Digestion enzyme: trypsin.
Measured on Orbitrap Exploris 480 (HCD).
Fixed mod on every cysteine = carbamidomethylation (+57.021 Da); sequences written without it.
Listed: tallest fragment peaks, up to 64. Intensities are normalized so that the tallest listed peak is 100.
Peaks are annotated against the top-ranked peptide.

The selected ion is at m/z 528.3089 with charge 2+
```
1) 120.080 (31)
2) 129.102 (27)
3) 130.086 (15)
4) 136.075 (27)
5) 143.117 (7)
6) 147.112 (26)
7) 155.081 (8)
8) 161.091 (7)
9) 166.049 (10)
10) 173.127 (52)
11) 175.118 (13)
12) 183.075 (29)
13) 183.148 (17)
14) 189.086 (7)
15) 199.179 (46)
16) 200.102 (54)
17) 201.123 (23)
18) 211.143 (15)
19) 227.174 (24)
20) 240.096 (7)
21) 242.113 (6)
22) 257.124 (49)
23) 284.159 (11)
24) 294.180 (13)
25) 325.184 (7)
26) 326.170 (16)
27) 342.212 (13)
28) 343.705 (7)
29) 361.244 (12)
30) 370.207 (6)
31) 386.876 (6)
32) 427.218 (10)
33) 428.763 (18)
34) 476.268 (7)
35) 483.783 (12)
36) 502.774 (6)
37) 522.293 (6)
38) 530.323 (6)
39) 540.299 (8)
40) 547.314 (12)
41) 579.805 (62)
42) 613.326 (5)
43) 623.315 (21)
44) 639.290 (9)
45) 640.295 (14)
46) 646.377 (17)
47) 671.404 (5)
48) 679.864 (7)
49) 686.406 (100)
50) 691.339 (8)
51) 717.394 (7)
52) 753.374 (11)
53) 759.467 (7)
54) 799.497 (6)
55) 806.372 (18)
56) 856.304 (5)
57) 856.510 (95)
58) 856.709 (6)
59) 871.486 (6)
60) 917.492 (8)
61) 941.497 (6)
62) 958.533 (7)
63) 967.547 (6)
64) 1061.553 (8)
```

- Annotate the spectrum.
  147.112 (y1 +K), 361.244 (y3 +TL), 476.268 (y4 +D), 686.406 (y6 +PL), 343.705 (y6++), 799.497 (y7 +L), 856.510 (y8 +G), 428.763 (y8++), 200.102 (b2 +AQ), 257.124 (b3 +G), 370.207 (b4 +L), 129.102 (y1-H2O), 130.086 (y1-NH3), 967.547 (y9-NH3), 483.783 (y9-H2O++), 183.075 (b2-NH3), 240.096 (b3-NH3), 342.212 (a4), 183.148 (internal LP-CO), 211.143 (internal LP), 326.170 (internal PLD), 427.218 (internal PLDT), 540.299 (internal PLDTL)

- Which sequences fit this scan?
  {"AQGLPLDTLK": "99%"}

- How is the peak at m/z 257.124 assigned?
  m/z 257.124 is b3: the first 3 residues (AQG), charge 1+.

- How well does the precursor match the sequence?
  The calculated m/z is 528.3084, so the error is +0.9 ppm.

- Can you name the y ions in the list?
  y1, y3, y4, y6, y7 and y8.